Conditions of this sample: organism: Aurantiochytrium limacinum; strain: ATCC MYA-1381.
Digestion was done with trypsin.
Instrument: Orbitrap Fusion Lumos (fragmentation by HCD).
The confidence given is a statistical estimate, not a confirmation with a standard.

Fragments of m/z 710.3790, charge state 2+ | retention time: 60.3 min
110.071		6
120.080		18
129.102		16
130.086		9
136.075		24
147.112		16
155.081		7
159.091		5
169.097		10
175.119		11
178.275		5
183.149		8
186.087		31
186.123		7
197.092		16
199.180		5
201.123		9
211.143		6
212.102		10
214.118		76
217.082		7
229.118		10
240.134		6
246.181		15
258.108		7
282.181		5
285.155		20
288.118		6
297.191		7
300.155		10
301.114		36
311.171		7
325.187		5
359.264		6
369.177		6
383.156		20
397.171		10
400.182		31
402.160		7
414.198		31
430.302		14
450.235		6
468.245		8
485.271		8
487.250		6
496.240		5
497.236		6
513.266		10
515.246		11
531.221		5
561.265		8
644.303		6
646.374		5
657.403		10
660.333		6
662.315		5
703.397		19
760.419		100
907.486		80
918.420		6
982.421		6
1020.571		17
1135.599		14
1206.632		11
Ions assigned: no assignments
Proposed peptide: no reliable match
Measured neutral mass: 1418.743 Da